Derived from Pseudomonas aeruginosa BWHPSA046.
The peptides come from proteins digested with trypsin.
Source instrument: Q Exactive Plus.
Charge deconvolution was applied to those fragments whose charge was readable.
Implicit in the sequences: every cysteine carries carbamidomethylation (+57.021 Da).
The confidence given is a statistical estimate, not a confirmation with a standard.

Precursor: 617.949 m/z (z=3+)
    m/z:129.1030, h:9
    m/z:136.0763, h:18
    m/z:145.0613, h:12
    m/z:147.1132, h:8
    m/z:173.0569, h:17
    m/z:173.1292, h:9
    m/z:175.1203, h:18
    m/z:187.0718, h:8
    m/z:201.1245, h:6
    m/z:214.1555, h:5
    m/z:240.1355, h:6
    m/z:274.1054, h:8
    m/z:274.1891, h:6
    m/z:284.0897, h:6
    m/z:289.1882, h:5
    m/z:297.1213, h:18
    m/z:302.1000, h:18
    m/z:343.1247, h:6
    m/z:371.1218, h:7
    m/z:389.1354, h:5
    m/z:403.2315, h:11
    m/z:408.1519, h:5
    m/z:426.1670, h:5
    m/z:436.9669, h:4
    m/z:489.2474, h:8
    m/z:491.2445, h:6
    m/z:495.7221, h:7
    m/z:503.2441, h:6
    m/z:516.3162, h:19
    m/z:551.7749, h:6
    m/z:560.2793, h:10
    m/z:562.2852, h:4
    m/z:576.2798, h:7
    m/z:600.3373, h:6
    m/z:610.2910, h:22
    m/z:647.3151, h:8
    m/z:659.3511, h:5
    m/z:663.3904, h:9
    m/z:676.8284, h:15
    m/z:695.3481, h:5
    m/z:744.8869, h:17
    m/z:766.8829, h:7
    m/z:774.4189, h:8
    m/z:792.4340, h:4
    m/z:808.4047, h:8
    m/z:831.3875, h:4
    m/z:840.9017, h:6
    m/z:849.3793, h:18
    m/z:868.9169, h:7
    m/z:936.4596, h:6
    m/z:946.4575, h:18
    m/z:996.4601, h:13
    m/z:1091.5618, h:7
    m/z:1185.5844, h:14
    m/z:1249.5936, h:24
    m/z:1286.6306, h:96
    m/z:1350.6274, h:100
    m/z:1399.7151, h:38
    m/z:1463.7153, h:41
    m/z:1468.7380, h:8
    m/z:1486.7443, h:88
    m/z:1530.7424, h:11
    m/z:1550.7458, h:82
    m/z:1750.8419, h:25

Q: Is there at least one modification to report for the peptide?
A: Yes, as follows: deamidation on N1 and oxidation on M7.

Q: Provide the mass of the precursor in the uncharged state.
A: Computed: 1850.825 Da. Method: (m/z − 1.00728) × 3.

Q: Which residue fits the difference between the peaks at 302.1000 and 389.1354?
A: Between the peaks lies a gap of 87.0354, matching serine (S), for which the residue mass is 87.0320.

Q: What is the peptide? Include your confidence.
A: N[Deamidated]GESLTM[Oxidation]RPEGTAGCVR 98%

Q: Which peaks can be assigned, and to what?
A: a2 = 145.0613 | b2 = 173.0569 | internal SL-28 = 173.1292 | y1 = 175.1203 | internal GE = 187.0718 | internal SL = 201.1245 | a3 = 274.1054 | y2 = 274.1891 | b3-18 = 284.0897 | b3 = 302.1000 | b4-18 = 371.1218 | b4 = 389.1354 | y4 = 491.2445 | y10(2+) = 551.7749 | y5 = 562.2852 | y14-18(2+) = 766.8829 | y8-18 = 831.3875 | y8 = 849.3793 | y16(2+) = 868.9169 | y9 = 946.4575 | y11-64 = 1185.5844 | y11 = 1249.5936 | y12-64 = 1286.6306 | y12 = 1350.6274 | y13-64 = 1399.7151 | y13 = 1463.7153 | y14-64 = 1486.7443 | y14 = 1550.7458